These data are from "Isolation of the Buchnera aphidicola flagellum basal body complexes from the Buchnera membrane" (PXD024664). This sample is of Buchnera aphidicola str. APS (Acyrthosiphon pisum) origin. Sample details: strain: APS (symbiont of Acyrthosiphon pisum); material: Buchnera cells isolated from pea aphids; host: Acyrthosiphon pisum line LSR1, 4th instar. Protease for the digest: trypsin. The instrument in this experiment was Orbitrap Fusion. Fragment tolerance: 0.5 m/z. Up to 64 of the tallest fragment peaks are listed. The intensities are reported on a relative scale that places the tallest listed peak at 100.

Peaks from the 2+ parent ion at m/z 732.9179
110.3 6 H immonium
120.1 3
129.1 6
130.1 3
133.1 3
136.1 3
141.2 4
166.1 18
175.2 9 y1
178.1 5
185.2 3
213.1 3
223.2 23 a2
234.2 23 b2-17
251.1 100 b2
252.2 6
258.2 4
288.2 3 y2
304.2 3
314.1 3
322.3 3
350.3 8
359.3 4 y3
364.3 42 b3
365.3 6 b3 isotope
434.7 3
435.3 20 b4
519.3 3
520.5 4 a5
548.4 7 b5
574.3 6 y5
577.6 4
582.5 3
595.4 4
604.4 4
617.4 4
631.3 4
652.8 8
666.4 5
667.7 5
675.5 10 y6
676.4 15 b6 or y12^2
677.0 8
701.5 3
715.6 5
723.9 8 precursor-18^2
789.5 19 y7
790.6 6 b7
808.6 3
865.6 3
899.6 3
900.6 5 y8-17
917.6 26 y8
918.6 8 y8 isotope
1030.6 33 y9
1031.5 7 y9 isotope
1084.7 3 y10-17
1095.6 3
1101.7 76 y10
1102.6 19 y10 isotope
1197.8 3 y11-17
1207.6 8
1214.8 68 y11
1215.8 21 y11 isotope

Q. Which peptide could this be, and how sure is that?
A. LHIALQNTSQAIR
Certainty: 99%

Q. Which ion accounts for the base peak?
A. The peak at m/z 251.1 is b2: the first 2 residues (LH), charge 1+.

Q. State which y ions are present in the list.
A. y1, y2, y3, y5, y6, y7, y8, y9, y10 and y11.

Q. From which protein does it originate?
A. Flagellar motor switch protein FliG (fliG, P57176), residues 259 to 271.

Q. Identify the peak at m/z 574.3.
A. The peak at m/z 574.3 is assigned to y5, which represents the last 5 residues (SQAIR), charge 1+.